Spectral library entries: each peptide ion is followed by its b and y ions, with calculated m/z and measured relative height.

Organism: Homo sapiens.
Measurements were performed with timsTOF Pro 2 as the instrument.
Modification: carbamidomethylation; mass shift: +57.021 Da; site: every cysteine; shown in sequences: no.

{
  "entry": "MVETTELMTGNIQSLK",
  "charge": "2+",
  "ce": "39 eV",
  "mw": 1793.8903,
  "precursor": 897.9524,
  "msms": [
  {"mz": 1535.708, "h": 0.65, "label": "b14"},
  {"mz": 1448.676, "h": 1.00, "label": "b13"},
  {"mz": 1435.746, "h": 0.22, "label": "y13"},
  {"mz": 1320.617, "h": 0.10, "label": "b12"},
  {"mz": 1233.651, "h": 0.50, "label": "y11"},
  {"mz": 1104.608, "h": 0.30, "label": "y10"},
  {"mz": 991.524, "h": 0.47, "label": "y9"},
  {"mz": 935.421, "h": 0.40, "label": "b8"},
  {"mz": 860.484, "h": 0.53, "label": "y8"},
  {"mz": 804.381, "h": 0.91, "label": "b7"},
  {"mz": 759.436, "h": 0.25, "label": "y7"},
  {"mz": 702.414, "h": 0.69, "label": "y6"},
  {"mz": 691.297, "h": 0.34, "label": "b6"},
  {"mz": 588.372, "h": 0.84, "label": "y5"},
  {"mz": 475.287, "h": 0.60, "label": "y4"},
  {"mz": 461.206, "h": 0.73, "label": "b4"},
  {"mz": 360.159, "h": 0.69, "label": "b3"},
  {"mz": 347.229, "h": 0.69, "label": "y3"}
]
}

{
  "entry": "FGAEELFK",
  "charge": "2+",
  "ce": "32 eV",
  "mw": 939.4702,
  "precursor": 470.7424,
  "msms": [
  {"mz": 793.409, "h": 0.62, "label": "y7"},
  {"mz": 736.388, "h": 0.41, "label": "y6"},
  {"mz": 665.350, "h": 0.49, "label": "y5"},
  {"mz": 647.304, "h": 0.55, "label": "b6"},
  {"mz": 536.308, "h": 1.00, "label": "y4"},
  {"mz": 534.219, "h": 0.76, "label": "b5"},
  {"mz": 407.265, "h": 0.72, "label": "y3"},
  {"mz": 294.181, "h": 0.85, "label": "y2"},
  {"mz": 276.134, "h": 0.80, "label": "b3"}
]
}

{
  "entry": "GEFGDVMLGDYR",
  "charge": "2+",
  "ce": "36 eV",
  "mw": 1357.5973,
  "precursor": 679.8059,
  "msms": [
  {"mz": 1172.541, "h": 0.26, "label": "y10"},
  {"mz": 1025.472, "h": 0.23, "label": "y9"},
  {"mz": 968.451, "h": 0.04, "label": "y8"},
  {"mz": 853.424, "h": 0.27, "label": "y7"},
  {"mz": 849.381, "h": 0.35, "label": "b8"},
  {"mz": 754.355, "h": 1.00, "label": "y6"},
  {"mz": 736.297, "h": 0.29, "label": "b7"},
  {"mz": 623.315, "h": 0.46, "label": "y5"},
  {"mz": 605.257, "h": 0.30, "label": "b6"},
  {"mz": 510.231, "h": 0.19, "label": "y4"},
  {"mz": 506.188, "h": 0.18, "label": "b5"},
  {"mz": 453.209, "h": 0.27, "label": "y3"},
  {"mz": 391.161, "h": 0.26, "label": "b4"},
  {"mz": 338.182, "h": 0.68, "label": "y2"},
  {"mz": 334.140, "h": 0.16, "label": "b3"}
]
}

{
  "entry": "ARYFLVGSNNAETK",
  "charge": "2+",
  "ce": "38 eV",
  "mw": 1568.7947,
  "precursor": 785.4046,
  "msms": [
  {"mz": 1423.696, "h": 0.73, "label": "b13"},
  {"mz": 1032.532, "h": 0.12, "label": "y10"},
  {"mz": 919.448, "h": 0.82, "label": "y9"},
  {"mz": 894.483, "h": 1.00, "label": "b8"},
  {"mz": 820.380, "h": 0.69, "label": "y8"},
  {"mz": 763.358, "h": 0.85, "label": "y7"},
  {"mz": 538.277, "h": 0.50, "label": "b4"}
]
}